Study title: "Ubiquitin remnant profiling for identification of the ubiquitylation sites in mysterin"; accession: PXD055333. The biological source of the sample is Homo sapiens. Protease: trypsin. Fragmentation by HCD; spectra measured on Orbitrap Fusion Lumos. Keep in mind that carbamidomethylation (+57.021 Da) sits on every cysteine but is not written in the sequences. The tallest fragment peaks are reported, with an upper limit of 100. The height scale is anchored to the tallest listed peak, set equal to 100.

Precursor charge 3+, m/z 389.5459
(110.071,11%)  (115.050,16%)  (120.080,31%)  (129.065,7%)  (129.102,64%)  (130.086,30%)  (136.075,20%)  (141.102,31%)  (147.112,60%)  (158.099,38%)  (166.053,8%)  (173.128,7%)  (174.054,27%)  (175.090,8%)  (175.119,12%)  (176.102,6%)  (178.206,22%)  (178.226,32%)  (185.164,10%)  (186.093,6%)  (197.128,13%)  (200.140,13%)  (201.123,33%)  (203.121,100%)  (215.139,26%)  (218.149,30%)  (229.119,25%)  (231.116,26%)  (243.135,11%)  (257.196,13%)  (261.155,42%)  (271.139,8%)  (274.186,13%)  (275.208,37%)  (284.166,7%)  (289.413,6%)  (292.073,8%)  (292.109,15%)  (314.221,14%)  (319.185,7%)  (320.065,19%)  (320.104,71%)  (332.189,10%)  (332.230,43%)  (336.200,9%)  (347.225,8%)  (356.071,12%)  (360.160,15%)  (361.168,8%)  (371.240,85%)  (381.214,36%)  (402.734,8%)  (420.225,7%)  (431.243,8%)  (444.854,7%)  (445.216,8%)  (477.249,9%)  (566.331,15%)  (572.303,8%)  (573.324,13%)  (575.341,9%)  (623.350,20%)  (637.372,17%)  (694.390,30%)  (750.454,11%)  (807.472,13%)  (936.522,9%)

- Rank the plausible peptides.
  MVELAK(+114.04)YAK (99%)

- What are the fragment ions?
  147.11 is y1 | 218.15 is y2 | 381.21 is y3 | 623.35 is y4 | 694.39 is y5 | 807.47 is y6 | 936.52 is y7 | 231.12 is b2 | 360.16 is b3 | 129.10 is y1-H2O | 130.09 is y1-NH3 | 200.14 is y2-H2O | 201.12 is y2-NH3 | 203.12 is a2 | 477.25 is int. AK(+114.04)Y | 136.08 is immonium Y

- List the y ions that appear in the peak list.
  y1, y2, y3, y4, y5, y6 and y7.